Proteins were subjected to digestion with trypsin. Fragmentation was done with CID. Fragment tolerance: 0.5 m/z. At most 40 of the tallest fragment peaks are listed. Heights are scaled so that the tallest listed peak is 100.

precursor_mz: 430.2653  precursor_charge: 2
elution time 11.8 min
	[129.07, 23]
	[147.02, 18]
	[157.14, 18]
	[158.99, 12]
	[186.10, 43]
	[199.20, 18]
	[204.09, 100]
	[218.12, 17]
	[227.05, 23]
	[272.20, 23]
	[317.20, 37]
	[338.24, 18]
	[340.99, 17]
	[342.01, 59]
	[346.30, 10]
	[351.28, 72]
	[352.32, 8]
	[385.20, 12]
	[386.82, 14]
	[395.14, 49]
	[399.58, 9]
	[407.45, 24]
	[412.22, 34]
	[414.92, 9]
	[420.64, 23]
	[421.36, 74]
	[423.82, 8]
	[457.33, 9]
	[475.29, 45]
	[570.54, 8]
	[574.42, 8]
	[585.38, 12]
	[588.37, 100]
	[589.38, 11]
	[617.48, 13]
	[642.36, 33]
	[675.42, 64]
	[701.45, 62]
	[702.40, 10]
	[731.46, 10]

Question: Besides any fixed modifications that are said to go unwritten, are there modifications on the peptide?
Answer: Modifications to report: none.

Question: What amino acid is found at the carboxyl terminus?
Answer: Lysine, symbol K.

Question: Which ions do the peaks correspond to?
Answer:
129.07  y1-18
147.02  y1
158.99  b2
272.20  b3
346.30  y3
351.28  y6^2
385.20  b4
386.82  y7^2
421.36  precursor-18^2
475.29  y4
570.54  y5-18
585.38  b6
588.37  y5
589.38  y5 isotope
701.45  y6
702.40  y6 isotope

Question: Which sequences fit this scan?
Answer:
1. SAIIEAKK [0.99]

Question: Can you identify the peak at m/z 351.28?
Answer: Identity of m/z 351.28: y6^2 - the last 6 residues (IIEAKK), charge 2+.

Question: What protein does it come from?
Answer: Large ribosomal subunit protein uL10 (rplJ, A6QEJ1), residues 2 to 9.

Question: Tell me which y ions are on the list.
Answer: y1, y3, y4, y5, y6 and y7.